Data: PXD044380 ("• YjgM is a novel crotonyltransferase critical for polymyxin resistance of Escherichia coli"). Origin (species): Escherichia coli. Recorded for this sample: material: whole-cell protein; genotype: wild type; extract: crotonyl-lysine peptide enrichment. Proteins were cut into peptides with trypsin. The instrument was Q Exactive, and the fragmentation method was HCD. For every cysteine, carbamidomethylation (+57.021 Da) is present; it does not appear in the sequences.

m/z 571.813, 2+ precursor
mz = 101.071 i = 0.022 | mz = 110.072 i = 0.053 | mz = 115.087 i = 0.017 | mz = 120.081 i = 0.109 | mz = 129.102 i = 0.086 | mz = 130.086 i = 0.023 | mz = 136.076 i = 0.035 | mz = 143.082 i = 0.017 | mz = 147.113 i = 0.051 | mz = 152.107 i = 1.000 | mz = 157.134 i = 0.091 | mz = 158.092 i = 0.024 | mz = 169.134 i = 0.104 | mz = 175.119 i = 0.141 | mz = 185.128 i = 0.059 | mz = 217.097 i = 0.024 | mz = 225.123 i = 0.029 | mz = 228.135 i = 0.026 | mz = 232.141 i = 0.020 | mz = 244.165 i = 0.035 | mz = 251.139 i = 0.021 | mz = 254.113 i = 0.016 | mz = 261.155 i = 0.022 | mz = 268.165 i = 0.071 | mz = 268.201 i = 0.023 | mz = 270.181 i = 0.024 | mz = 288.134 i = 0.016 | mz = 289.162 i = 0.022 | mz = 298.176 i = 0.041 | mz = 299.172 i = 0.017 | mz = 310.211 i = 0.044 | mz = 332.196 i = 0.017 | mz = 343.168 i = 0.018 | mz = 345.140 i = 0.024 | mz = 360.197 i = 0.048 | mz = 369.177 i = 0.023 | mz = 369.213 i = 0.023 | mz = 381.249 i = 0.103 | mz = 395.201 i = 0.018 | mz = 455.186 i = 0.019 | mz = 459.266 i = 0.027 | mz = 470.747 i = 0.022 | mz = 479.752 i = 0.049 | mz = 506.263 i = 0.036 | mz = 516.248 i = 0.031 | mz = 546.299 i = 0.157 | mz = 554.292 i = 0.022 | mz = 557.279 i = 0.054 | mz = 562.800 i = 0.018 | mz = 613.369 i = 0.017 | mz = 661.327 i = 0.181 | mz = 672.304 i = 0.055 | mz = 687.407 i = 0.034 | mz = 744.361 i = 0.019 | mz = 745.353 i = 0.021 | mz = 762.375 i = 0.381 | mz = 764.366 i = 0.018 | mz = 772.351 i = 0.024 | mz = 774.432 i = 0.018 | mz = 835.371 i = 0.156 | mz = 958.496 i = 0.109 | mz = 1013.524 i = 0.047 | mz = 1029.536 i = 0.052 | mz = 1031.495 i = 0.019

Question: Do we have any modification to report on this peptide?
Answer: Yes - crotonylation on K3.

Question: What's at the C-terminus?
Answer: Arginine (R).

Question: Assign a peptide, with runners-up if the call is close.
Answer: LAK[+68.0262]TDSVANR, 90%

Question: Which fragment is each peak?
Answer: y1 = 175.119, y2 = 289.162, y3 = 360.197, y4 = 459.266, y5 = 546.299, y6 = 661.327, y7 = 762.375, y8 = 958.496, y8^2+ = 479.752, y9 = 1029.536, b2 = 185.128, b3 = 381.249, y1-17 = 158.092, y7-18 = 744.361, y7-17 = 745.353, y8-18^2+ = 470.747, y9-18^2+ = 506.263, a2 = 157.134, int AK[+68.0262]T = 369.213

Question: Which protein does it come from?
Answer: Large ribosomal subunit protein bL17 (rplQ, P0AG46), residues 54 to 63.

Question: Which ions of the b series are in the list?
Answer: b2 and b3.

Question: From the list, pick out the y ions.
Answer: y1, y2, y3, y4, y5, y6, y7, y8 and y9.

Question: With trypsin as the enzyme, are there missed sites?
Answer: Count: 0.